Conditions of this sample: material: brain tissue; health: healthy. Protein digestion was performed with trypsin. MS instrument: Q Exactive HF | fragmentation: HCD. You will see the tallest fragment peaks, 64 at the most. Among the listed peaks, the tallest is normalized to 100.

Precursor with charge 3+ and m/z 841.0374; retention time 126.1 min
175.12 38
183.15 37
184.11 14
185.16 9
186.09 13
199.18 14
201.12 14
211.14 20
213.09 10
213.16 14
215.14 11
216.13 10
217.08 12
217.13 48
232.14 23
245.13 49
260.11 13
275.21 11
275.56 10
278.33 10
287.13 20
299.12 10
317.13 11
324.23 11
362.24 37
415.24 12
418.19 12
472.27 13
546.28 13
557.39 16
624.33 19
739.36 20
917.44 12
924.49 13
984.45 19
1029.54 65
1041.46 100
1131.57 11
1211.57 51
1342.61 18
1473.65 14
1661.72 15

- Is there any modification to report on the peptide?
  No.

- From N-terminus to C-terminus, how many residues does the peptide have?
  24 amino acid residues.

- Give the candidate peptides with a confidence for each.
  TGQTDPFLGMMMGLGGGMDFDSKK
Probability correct: 0.99
Other contenders: none

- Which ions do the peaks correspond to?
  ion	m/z
y2 +KK	275.21
y3 +S	362.24
y5 +FD	624.33
y6 +D	739.36
y9 +GGM	984.45
y10 +G	1041.46
y12 +GL	1211.57
y13 +M	1342.61
y14 +M	1473.65
y16 +GM	1661.72
b3 +TGQ	287.13
b9	917.44
internal-PFLG	415.24

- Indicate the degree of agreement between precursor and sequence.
  Error -10.0 ppm vs. calculated m/z 841.0459.

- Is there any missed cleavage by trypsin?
  It contains 1, located after K23.

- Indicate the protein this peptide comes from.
  NAD-dependent protein deacetylase sirtuin-2 (SIRT2, A0ABI8A887), residues 334 to 357.